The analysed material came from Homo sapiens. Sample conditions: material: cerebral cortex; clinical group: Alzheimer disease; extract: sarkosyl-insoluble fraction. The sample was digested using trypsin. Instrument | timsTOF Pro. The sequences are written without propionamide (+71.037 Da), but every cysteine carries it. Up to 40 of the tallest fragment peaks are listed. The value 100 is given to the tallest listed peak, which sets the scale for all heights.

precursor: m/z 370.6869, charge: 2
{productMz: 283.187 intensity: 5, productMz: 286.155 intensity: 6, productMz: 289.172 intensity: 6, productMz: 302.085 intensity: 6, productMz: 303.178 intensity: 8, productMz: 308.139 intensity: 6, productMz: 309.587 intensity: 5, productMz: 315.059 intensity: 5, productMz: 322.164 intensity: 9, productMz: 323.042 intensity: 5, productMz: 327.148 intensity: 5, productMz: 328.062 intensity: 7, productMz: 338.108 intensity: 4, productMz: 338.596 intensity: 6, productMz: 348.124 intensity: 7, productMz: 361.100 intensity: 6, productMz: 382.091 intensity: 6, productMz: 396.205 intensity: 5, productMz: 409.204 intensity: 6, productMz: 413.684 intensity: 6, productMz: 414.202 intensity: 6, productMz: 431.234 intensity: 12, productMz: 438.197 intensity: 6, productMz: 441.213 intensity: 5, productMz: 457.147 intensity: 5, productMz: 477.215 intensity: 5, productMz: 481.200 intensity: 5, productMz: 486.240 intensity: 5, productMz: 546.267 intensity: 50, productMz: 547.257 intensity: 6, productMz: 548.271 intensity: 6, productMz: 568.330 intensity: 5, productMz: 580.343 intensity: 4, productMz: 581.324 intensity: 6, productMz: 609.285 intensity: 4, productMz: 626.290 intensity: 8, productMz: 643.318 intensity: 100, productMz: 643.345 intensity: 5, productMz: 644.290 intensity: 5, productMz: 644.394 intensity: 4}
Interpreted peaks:
mz,ion
303.18,y2+ +QR
546.27,y5+ +GGE
643.32,y6+ +P
322.16,y6++
438.20,b5+
286.16,y2-NH3+
414.20,y3-H2O+
626.29,y6-NH3+
Likeliest peptide: PPGGEQR, 80%
Observed mass: 739.359 Da